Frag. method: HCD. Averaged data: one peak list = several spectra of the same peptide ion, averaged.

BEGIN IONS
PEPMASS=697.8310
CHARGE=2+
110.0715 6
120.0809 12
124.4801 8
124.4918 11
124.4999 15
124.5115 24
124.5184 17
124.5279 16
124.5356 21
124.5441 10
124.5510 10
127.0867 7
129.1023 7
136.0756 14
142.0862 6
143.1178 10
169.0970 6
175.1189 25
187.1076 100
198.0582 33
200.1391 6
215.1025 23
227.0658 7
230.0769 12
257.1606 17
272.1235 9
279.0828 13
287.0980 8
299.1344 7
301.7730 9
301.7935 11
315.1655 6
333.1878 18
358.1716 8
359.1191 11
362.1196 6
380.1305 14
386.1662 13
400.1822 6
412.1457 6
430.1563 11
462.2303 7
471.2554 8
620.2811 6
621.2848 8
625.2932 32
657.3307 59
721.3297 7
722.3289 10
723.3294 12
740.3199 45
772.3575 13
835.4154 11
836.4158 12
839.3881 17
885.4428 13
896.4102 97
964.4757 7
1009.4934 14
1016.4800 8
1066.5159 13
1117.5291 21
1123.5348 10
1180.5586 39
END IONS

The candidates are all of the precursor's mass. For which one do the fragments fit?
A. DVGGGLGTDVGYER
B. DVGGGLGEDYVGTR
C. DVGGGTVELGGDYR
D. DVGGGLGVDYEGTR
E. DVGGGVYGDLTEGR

DVGGGLGVDYEGTR, listed as D.

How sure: 0.99
Fragment matches: 136.0756 [imm Y] | 175.1189 [y1] | 187.1076 [a2] | 215.1025 [b2] | 272.1235 [b3] | 333.1878 [y3] | 358.1716 [a5] | 386.1662 [b5] | 462.2303 [y4] | 625.2932 [y5] | 740.3199 [y6] | 839.3881 [y7] | 896.4102 [y8] | 1009.4934 [y9] | 1066.5159 [y10] | 1123.5348 [y11] | 1180.5586 [y12]